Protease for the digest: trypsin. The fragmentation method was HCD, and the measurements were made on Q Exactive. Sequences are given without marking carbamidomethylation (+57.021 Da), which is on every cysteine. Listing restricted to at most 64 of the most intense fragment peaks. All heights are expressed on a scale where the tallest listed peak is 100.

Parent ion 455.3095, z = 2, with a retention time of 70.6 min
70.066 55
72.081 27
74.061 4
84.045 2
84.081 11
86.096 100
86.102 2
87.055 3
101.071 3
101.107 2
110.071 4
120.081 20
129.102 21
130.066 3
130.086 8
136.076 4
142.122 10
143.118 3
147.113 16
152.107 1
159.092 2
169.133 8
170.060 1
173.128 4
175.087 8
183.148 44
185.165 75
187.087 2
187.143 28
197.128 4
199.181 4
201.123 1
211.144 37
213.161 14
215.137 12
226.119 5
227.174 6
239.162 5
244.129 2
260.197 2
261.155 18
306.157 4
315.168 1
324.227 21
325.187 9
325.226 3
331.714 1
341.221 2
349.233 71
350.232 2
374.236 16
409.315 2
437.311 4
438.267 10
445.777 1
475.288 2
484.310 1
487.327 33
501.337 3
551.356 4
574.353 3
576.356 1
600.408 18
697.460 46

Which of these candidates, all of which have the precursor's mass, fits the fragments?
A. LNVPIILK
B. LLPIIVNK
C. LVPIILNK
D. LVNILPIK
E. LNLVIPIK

LVPIILNK (C).

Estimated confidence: 99%
Explained peaks: y1 = 147.113; y2 = 261.155; y3 = 374.236; y4 = 487.327; y5 = 600.408; y6 = 697.460; y6(2+) = 349.233; b2 = 213.161; y1-H2O = 129.102; y1-NH3 = 130.086; y2-NH3 = 244.129; a2 = 185.165; VP-CO internal = 169.133; PI-CO internal = 183.148; VP internal = 197.128; II-CO internal = 199.181; PI internal = 211.144; II internal = 227.174; PII internal = 324.227; ILN internal = 341.221; PIIL internal = 437.311; PIILN internal = 551.356; imm P = 70.066; imm V = 72.081; imm K-NH3 = 84.081; imm L/I = 86.096; imm N = 87.055; imm K = 101.107